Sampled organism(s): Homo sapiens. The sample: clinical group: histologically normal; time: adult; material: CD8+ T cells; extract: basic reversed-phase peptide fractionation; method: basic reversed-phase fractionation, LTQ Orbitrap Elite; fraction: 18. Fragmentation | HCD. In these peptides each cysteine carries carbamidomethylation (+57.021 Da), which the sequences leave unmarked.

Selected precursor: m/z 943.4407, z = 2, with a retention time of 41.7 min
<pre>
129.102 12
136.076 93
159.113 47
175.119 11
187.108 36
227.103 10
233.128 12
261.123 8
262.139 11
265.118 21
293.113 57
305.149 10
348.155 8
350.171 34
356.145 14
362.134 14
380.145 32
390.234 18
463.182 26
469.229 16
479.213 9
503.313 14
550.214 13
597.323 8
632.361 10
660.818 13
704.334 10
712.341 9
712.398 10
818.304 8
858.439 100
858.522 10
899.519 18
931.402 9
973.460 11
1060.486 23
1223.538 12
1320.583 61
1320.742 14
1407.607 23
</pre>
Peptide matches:
1. SVYESPYSDPEELKDK | 99%
PTMs: none
Precursor error: +2.1 ppm
Share of listed intensity explained: 49%
Source protein: Tyrosine-protein kinase ZAP-70 (ZAP70, P43403)
Protein positions: 313-328
Observed mass: 1884.867 Da
Order taken from the database: S1-V2, P6-E11, D15-K16
Explained peaks:
<pre>
129.102 12 y1-H2O
136.076 93 Imm-Y
159.113 47 a2
175.119 11 unknown
187.108 36 b2
227.103 10 unknown
233.128 12 unknown
261.123 8 unknown
262.139 11 y2
265.118 21 unknown
293.113 57 unknown
305.149 10 unknown
348.155 8 internal SPY
350.171 34 b3
356.145 14 internal PEE
362.134 14 internal YES-H2O
380.145 32 internal YES
390.234 18 y3
463.182 26 internal PYSD
469.229 16 internal PEEL
479.213 9 b4
503.313 14 y4
550.214 13 unknown
597.323 8 internal PEELK
632.361 10 y5
660.818 13 y11 2+
704.334 10 y12 2+
712.341 9 unknown
712.398 10 unknown
818.304 8 unknown
858.439 100 unknown
858.522 10 unknown
899.519 18 unknown
931.402 9 unknown
973.460 11 unknown
1060.486 23 unknown
1223.538 12 unknown
1320.583 61 unknown
1320.742 14 unknown
1407.607 23 unknown
</pre>